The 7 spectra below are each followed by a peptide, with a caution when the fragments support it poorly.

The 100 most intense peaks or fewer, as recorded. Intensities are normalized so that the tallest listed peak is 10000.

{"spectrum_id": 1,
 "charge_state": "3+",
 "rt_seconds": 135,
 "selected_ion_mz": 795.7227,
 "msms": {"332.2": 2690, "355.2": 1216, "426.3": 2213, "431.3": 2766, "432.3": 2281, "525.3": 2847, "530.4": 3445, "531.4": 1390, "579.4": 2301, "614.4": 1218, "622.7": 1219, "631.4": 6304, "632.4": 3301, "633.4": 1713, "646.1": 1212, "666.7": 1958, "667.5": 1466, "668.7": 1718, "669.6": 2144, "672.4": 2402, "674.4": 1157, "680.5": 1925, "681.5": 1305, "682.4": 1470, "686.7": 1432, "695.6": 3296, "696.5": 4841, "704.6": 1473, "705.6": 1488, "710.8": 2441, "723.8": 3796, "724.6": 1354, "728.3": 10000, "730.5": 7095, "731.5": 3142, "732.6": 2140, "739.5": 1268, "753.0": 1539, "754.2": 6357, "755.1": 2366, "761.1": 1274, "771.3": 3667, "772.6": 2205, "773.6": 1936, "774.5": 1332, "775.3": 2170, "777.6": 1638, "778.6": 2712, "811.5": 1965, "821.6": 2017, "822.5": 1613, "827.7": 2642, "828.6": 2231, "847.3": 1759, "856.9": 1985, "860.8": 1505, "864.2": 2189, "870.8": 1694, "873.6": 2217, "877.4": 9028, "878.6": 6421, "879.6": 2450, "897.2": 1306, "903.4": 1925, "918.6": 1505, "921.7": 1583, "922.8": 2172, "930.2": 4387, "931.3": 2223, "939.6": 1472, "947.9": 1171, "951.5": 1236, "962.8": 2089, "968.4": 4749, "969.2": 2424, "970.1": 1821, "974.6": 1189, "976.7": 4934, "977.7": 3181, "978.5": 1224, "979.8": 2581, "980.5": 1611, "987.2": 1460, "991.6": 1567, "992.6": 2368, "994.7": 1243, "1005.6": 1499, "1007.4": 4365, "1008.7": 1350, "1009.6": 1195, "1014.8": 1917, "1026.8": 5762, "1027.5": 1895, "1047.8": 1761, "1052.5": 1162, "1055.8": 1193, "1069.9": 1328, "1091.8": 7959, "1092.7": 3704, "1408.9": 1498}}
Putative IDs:
1. Q(deam)ATAAVMVSM(ox)DDTAVFVTVVGQK - 75%
2. QATAAVMVSM(ox)DDTAVFVTVVGQK isolated at M+1 - 10%
Fragment matches under the best match: y3 = 332.2, b4-H2O = 355.2, b5-H2O = 426.3, y4 = 431.3, b6-H2O = 525.3, y5 = 530.4, y5+i = 531.4, y6-NH3 = 614.4, y6 = 631.4, b7 = 674.4, b14-H2O^2 = 696.5, b14^2 = 705.6, y7 = 730.5, y7+i = 731.5, y8 = 877.4, y8+i = 878.6, y9 = 976.7, y9+i = 977.7, b10 or y19^2 = 1007.4

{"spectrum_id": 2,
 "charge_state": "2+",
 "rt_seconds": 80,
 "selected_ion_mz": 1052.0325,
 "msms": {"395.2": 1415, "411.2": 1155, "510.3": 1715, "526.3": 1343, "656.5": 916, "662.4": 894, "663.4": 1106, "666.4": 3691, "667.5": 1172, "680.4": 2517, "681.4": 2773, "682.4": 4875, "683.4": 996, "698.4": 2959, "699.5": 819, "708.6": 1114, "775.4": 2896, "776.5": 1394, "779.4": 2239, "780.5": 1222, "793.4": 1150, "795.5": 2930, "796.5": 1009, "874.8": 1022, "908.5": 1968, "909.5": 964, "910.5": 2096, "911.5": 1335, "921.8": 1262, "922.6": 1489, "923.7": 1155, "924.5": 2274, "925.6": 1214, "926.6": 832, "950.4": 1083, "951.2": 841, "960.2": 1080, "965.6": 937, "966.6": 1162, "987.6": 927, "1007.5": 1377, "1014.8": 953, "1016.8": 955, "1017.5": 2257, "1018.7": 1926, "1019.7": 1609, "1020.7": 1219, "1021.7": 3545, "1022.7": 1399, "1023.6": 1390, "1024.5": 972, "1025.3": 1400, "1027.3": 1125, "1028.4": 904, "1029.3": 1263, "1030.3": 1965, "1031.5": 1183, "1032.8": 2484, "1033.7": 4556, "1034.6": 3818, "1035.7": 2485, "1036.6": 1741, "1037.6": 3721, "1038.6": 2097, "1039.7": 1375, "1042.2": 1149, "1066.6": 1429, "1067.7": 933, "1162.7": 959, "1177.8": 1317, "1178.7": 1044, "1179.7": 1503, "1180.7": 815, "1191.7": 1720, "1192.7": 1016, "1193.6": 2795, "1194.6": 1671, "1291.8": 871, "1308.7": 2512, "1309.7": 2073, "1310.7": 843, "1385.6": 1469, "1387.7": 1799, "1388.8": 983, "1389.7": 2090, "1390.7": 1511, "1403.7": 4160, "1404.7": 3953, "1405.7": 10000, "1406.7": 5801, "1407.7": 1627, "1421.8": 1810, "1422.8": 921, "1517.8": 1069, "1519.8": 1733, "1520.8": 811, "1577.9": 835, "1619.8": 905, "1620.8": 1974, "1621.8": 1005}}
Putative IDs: not identified

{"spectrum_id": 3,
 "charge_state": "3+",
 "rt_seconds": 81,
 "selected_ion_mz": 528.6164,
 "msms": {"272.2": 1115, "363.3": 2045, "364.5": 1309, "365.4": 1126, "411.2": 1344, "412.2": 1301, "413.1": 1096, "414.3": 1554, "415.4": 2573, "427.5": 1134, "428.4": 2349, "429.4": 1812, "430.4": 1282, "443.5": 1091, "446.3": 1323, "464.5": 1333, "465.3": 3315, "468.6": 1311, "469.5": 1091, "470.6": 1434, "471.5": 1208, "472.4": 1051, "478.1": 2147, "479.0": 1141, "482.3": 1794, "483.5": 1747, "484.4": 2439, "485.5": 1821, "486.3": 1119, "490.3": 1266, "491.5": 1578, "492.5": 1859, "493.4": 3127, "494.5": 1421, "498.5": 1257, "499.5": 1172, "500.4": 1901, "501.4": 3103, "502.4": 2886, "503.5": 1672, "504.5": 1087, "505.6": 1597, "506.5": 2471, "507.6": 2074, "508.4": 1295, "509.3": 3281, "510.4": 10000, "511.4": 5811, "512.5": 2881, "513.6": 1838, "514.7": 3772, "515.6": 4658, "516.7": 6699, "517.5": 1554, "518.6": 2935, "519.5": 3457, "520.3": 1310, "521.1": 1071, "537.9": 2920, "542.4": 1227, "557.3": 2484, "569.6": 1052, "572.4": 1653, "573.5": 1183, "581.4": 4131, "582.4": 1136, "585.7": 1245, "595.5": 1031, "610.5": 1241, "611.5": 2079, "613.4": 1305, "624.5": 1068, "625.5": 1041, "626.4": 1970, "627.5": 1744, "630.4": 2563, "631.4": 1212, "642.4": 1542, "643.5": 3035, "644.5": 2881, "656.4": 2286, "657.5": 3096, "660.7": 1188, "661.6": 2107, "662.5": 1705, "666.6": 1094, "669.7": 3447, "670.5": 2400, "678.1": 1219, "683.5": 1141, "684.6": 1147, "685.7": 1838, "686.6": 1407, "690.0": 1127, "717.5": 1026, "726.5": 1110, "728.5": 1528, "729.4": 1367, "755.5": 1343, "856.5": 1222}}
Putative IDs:
1. KVW(diox)PVLTFAFTSR - 80%
Fragment matches: y3 = 363.3, y7^2 = 415.4, b3 = 446.3, y4 = 510.4, b9^2 = 537.9, y5 = 581.4, y5+i = 582.4, b10^2 = 611.5, b5 = 642.4, y6 or y12^2 = 728.5, b6 = 755.5, b7 = 856.5

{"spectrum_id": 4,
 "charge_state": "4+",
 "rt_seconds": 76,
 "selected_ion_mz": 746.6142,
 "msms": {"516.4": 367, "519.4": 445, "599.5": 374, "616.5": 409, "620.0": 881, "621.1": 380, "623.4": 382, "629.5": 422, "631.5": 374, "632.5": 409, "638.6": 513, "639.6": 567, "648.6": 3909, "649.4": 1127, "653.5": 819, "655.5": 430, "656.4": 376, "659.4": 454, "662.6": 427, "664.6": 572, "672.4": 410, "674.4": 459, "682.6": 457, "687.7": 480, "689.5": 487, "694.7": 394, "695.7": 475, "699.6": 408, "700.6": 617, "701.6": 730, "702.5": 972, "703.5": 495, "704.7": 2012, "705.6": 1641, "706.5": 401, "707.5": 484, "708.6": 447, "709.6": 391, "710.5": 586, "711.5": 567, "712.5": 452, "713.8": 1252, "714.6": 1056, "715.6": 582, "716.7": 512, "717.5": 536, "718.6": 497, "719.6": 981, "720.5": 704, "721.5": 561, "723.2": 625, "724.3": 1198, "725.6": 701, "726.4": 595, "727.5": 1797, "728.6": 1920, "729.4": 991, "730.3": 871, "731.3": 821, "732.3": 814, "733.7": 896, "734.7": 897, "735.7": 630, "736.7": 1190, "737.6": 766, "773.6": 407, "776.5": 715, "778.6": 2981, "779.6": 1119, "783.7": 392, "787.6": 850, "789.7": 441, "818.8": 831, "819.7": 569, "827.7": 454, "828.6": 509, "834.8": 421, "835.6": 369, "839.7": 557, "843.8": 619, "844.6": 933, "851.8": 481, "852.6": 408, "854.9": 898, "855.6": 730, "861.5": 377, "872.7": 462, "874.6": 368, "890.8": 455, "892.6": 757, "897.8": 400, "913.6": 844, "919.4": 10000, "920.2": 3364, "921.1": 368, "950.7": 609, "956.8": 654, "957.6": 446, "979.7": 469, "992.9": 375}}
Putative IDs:
1. LLSDVQGEKIDEVFIGSC(cam)M(ox)TNIGHFR isolated at M+2 - 95%
Fragment matches: y10^2 = 620.0, y11^2 = 648.6, b13^2 = 713.8, y13^2 or b14-H2O^2 = 778.6, b14^2 = 787.6, y24^3 = 919.4

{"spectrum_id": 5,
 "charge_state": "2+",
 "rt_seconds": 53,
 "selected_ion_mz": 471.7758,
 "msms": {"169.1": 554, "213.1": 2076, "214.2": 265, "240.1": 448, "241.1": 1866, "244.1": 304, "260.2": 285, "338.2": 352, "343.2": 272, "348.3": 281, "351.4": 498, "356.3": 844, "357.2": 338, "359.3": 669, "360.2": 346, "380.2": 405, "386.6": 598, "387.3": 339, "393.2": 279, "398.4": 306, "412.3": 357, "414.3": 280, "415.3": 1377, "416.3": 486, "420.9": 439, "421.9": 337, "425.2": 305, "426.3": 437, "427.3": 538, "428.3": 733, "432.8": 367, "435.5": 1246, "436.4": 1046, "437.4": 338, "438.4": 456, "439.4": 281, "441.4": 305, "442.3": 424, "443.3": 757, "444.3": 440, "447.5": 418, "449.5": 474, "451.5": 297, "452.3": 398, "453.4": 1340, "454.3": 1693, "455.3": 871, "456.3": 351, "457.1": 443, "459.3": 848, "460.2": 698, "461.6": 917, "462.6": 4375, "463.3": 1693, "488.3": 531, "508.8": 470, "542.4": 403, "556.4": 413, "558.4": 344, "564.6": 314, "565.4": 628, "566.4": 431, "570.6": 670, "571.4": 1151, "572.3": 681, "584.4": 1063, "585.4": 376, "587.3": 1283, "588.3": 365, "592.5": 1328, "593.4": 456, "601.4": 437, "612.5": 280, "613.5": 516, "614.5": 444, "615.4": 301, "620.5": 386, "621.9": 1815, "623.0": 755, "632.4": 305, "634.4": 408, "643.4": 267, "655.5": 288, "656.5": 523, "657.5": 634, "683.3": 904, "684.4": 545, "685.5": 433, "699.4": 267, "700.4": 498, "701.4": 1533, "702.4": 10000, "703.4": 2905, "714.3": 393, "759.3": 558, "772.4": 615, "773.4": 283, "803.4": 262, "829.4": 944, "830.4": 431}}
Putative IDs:
1. (+26)-ITDVEVLK - 30%
Fragment matches: a2 = 213.1, b2 = 241.1, y2 = 260.2, b3-H2O = 338.2, b3 = 356.3, y3 = 359.3, parent-H2O^2 = 462.6, y4 = 488.3, b5 = 584.4, b5+i = 585.4, y5 = 587.3, y5+i = 588.3, b6 = 683.3, y6 = 702.4, y6+i = 703.4, y7 = 803.4

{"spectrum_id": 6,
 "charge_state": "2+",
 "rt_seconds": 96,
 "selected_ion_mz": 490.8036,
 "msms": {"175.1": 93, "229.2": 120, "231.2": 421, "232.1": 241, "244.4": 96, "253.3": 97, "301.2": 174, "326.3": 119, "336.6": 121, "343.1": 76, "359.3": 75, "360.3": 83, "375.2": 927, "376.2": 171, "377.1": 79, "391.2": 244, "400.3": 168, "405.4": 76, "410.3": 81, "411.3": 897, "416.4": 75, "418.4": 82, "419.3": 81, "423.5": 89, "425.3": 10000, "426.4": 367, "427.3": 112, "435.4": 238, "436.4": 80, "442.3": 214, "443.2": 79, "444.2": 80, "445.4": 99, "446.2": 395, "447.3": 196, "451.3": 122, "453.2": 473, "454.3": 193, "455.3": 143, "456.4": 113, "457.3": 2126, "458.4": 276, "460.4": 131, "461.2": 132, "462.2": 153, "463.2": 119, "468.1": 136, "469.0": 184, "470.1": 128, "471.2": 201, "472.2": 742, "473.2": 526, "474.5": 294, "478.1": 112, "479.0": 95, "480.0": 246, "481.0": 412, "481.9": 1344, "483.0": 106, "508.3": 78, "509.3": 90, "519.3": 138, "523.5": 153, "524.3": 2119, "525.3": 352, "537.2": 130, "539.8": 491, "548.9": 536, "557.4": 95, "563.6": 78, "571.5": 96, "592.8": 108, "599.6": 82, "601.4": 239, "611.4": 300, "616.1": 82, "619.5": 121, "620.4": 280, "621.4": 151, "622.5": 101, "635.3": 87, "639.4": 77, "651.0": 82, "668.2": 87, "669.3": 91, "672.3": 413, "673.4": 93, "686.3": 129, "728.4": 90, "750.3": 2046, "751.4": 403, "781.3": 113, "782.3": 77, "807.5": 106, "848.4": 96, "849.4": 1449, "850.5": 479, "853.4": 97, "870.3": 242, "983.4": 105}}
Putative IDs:
1. (+26)-IISLAPEVL - 85%
Fragment matches: y2 = 231.2, a4 = 425.3, b4 = 453.2, b4+i = 454.3, y4 = 457.3, y4+i = 458.4, parent-H2O^2 = 481.9, b5 = 524.3, b5+i = 525.3, b7 = 750.3, b7+i = 751.4, b8 = 849.4, b8+i = 850.5

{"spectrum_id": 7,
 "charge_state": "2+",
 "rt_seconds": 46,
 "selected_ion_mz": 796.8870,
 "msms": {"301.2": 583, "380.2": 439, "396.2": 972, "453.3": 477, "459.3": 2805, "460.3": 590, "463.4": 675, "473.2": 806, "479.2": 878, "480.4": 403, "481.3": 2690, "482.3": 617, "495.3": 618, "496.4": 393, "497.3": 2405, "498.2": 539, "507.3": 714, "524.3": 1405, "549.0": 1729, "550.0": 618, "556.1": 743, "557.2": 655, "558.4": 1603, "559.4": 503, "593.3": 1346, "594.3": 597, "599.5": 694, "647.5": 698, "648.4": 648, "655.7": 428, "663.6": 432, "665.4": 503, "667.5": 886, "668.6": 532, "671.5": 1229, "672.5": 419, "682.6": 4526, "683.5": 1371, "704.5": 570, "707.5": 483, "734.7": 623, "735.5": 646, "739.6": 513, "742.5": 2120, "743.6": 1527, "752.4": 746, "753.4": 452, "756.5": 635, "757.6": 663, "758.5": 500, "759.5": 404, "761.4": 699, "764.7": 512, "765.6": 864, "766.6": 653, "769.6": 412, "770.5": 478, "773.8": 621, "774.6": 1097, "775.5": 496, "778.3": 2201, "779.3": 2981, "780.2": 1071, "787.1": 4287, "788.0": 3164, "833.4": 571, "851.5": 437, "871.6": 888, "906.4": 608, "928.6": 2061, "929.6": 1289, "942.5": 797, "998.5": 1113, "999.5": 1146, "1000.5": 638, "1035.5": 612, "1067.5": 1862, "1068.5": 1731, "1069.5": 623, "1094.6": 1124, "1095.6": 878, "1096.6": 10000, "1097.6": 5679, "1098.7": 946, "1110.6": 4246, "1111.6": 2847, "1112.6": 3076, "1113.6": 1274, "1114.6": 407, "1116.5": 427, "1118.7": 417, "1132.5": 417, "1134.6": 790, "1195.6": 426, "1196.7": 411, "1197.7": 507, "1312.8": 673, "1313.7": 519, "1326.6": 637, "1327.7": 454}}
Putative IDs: no reliable match

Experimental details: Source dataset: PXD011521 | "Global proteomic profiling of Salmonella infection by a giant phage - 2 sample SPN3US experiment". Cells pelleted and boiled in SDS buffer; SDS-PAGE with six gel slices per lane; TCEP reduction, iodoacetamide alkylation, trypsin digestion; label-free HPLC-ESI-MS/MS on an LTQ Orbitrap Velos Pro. Cleaved with trypsin. The mass spectrometer used for acquisition was LTQ Orbitrap Velos. Low-resolution MS/MS; allow 0.5 m/z on fragment masses.